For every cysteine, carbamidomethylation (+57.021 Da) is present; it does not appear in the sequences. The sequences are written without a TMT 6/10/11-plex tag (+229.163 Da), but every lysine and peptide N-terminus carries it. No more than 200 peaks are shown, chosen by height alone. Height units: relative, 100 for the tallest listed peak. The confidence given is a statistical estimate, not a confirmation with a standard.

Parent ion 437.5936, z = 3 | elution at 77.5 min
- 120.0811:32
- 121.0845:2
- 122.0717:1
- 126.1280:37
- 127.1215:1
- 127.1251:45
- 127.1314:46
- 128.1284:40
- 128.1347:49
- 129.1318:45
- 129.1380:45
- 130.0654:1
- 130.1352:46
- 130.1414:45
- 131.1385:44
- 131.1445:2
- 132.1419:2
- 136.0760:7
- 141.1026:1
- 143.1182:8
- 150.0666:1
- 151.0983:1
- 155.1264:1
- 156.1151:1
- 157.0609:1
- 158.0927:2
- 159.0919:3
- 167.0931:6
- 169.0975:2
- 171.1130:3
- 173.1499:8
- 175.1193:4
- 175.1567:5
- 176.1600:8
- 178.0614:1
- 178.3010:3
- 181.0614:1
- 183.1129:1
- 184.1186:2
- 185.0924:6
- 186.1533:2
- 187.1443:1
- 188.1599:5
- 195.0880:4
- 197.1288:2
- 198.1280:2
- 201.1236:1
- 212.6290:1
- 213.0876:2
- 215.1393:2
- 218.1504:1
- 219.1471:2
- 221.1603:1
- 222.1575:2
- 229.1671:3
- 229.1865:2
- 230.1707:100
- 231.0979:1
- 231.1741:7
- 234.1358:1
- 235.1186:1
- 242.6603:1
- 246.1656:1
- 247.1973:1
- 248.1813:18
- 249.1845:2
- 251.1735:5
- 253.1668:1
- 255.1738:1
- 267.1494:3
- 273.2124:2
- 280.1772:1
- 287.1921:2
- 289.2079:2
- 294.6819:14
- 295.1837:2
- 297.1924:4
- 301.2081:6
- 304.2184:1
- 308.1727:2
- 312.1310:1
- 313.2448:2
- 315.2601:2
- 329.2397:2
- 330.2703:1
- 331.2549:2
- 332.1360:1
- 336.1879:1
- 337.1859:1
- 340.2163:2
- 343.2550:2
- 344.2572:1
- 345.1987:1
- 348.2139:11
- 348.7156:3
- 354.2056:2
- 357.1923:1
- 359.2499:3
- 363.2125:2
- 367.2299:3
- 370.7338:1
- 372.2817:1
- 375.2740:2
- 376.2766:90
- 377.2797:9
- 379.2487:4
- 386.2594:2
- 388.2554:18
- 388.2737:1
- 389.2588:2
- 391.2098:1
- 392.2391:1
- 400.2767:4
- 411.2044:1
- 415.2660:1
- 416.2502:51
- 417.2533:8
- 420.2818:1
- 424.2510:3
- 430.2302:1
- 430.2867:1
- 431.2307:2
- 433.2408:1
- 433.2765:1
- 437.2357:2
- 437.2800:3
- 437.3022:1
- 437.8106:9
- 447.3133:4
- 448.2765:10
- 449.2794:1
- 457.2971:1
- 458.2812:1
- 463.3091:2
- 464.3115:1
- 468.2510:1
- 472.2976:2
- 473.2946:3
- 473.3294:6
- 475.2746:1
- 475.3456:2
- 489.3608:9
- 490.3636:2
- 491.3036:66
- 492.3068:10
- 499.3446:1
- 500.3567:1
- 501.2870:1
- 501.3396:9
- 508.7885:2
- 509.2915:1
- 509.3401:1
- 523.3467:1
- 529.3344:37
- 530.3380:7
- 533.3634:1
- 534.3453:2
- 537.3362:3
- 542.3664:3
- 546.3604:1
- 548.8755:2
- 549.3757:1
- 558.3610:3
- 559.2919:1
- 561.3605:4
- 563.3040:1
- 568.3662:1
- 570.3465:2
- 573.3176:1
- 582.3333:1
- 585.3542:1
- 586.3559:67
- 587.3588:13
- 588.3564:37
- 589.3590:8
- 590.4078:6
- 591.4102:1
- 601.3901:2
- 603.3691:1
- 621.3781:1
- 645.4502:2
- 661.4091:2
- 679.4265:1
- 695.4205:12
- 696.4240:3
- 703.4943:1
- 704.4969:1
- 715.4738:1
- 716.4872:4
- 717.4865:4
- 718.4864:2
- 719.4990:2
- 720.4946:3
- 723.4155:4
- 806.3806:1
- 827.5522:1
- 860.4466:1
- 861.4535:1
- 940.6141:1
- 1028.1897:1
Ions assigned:
  126.1280 reporter
  127.1215 reporter
  127.1251 reporter
  127.1314 reporter
  128.1284 reporter
  128.1347 reporter
  129.1318 reporter
  129.1380 reporter
  130.1352 reporter
  130.1414 reporter
  131.1385 reporter
  131.1445 reporter
  132.1419 reporter iso1
  143.1182 int. LG-CO
  159.0919 immonium W
  167.0931 int. GH-CO
  171.1130 int. LG
  185.0924 int. PD-CO
  195.0880 int. GH
  213.0876 int. PD
  230.1707 tag ion
  231.1741 tag ion iso1
  235.1186 int. HP
  294.6819 y3^2
  295.1837 y3^2 iso1
  308.1727 int. LGH
  354.2056 y4-H2O^2
  359.2499 y1-NH3
  363.2125 y4^2
  376.2766 y1
  377.2797 y1 iso1
  388.2554 a1
  389.2588 a1 iso1
  416.2502 b1
  417.2533 b1 iso1
  468.2510 b6^2
  473.2946 y2-H2O
  491.3036 y2
  492.3068 y2 iso1
  501.3396 a2
  529.3344 b2
  530.3380 b2 iso1
  558.3610 a3
  570.3465 y3-H2O
  586.3559 b3
  587.3588 b3 iso1
  588.3564 y3
  589.3590 y3 iso1
  695.4205 a4
  696.4240 a4 iso1
  723.4155 b4
Rank 1: WLGHPDK (prob. 0.99)
Modified residues: only the fixed ones; Protein: Myelin proteolipid protein (Plp1, P60202); Position in protein: 145-151; Taxon: Mus musculus

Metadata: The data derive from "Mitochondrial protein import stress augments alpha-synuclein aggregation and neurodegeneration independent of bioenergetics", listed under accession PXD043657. Biological source: Mus musculus. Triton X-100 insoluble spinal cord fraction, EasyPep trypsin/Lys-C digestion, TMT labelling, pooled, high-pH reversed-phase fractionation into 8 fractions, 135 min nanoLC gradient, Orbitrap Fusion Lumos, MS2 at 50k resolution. Sample details: material: spinal cord, Triton X-100 insoluble fraction; extract: 0.5% Triton X-100 insoluble fraction. Digested with trypsin. Spectra from Orbitrap Fusion Lumos.